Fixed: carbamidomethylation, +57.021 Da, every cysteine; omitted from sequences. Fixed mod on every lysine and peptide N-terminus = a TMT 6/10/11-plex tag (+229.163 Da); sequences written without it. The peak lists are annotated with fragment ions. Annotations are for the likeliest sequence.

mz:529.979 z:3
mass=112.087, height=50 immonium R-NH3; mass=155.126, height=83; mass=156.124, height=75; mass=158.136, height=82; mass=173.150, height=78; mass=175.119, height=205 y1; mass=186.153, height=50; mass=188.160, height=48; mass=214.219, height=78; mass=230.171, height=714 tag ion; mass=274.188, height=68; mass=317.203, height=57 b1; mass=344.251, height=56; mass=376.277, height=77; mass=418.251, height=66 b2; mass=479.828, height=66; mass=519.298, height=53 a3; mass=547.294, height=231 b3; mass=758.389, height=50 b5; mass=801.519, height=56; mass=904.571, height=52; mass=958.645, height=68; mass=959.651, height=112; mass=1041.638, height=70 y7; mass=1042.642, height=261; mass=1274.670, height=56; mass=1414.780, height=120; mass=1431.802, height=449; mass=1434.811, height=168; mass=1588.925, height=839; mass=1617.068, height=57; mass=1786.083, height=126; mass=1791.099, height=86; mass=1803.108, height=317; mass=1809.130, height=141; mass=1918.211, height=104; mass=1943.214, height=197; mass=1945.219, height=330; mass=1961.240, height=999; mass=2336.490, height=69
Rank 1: STEPNNLKAR [favoured, 80%]
Observed mass: 1586.915 Da

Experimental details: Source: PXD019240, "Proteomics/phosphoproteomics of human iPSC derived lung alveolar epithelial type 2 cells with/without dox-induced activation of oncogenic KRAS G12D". Taxon: Homo sapiens. The sample: strain: iPSC line with NKX2-1 GFP and SFTPC tdTomato reporters; material: iPSC-derived alveolar epithelial type 2 cells; genotype: doxycycline-inducible KRAS G12D in AAVS1; extract: whole proteome; tmt mix: doxycycline vs vehicle. Digest: trypsin. Tandem mass spectra were obtained on Q Exactive HF-X. Fragment peaks have been charge-reduced to 1+ wherever their charge could be determined.